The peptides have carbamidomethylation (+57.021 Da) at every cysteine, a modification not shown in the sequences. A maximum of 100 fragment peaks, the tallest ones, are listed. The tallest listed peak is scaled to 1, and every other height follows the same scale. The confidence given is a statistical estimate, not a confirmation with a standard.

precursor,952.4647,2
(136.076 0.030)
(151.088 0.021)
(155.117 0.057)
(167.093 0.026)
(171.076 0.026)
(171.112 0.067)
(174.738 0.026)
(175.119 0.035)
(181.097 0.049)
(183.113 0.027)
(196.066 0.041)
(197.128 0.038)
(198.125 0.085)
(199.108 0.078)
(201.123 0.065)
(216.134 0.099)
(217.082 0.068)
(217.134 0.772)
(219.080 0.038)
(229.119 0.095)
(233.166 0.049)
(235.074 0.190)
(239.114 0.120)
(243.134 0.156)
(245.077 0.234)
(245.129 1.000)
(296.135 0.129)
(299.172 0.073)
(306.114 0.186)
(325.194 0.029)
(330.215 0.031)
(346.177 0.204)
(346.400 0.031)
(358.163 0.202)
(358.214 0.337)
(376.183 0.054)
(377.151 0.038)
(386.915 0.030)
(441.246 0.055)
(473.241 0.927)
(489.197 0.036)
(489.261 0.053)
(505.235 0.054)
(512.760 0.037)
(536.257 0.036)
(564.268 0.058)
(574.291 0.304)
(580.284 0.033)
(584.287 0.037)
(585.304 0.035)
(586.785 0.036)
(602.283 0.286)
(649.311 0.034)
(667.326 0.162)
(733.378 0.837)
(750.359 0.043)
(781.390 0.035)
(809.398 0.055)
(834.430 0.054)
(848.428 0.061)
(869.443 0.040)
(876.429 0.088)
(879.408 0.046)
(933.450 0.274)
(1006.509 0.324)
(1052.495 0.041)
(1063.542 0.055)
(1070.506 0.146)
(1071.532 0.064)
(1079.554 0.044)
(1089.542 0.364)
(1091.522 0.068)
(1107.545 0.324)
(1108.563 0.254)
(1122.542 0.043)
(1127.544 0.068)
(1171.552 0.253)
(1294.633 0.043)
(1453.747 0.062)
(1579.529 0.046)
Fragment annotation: 489.26 -> y(4), 733.38 -> y(6), 834.43 -> y(7), 216.13 -> b(2), 876.43 -> b(9), 933.45 -> b(10), 1070.51 -> b(11), 1171.55 -> b(12), 243.13 -> y(2)-18, 358.16 -> y(3)-18, 1294.63 -> y(12)-18, 879.41 -> y(17)-18^2, 198.13 -> b(2)-18, 199.11 -> b(2)-17, 299.17 -> b(3)-64, 441.25 -> b(5)-64, 585.30 -> b(7)-64, 1006.51 -> b(11)-64, 1052.50 -> b(11)-18, 848.43 -> a(9), 296.14 -> int(GHT), 306.11 -> int(SM(ox)A), 346.18 -> int(TPF), 358.21 -> int(PFL), 377.15 -> int(SM(ox)AA), 473.24 -> int(PFLD), 602.28 -> int(PFLDE)
Rank 1: KSM(ox)AASGNLGHTPFLDEL
How sure: 90%
Chemical formula: C82H130N22O28S
Matched intensity: 48%
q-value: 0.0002
Source protein: Cytochrome b-c1 complex subunit 2, mitochondrial (Uqcrc2, Q9DB77)
Observed mass: 1902.915 Da

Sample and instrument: The sample comes from Mus musculus. Experimental condition: material: heart mitochondria; extract: digitonin, BN-PAGE gel slices. Digestion of the proteins employed trypsin. Acquisition instrument: Q Exactive. Where isotope peaks gave a fragment's charge, it was converted to its singly charged m/z.